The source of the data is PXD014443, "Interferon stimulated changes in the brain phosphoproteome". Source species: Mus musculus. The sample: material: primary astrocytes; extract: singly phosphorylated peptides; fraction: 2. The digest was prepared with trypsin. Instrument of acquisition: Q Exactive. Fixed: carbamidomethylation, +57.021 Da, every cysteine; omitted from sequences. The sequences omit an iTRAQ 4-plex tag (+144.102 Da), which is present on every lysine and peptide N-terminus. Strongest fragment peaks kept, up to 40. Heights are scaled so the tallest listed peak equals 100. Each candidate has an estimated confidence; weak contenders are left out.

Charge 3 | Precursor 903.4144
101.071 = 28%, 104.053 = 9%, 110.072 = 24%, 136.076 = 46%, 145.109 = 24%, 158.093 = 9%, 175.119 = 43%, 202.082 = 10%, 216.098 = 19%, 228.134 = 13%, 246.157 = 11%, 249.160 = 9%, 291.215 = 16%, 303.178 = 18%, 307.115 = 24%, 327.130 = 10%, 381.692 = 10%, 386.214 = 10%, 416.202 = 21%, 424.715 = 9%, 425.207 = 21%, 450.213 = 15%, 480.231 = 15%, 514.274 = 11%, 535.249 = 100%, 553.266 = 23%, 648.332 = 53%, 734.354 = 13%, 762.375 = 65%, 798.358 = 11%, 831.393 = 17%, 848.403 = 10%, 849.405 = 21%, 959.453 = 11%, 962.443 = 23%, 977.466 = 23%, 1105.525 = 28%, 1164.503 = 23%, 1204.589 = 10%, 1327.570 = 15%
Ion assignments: y1 +R = 175.119, y2 +Q = 303.178, y3 +M[Oxidation] = 450.213, y6 +GYQ = 798.358, b1 +T = 246.157, b4 +SSD = 535.249, b5 +L = 648.332, b6 +N = 762.375, b7 +S = 849.405, b8 +Q = 977.466, b9 +Q = 1105.525, b10 +V = 1204.589, y1-NH3 = 158.093, y3-CH4SO = 386.214, y4-CH4SO = 514.274, y6-CH4SO = 734.354, y7-CH4SO = 848.403, y8-CH4SO = 962.443, y10-CH4SO = 1164.503, y11-CH4SO = 1327.570, b7-H2O = 831.393, b8-H2O = 959.453, internal NS = 202.082, internal SQ = 216.098, internal LN = 228.134, Q immonium = 101.071, M immonium = 104.053, Y immonium = 136.076, tag ion = 145.109
Leading candidate: TSSDLNSQQVLYSDNNGYQM[Oxidation]QR
ID confidence: 99%
Lower-ranked matches: none close
Mods: oxidation on M20 | Formula: C108[13C]3H174N33[15N]O43S | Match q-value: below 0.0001 | Taxon: Mus musculus | Observed mass: 2707.221 Da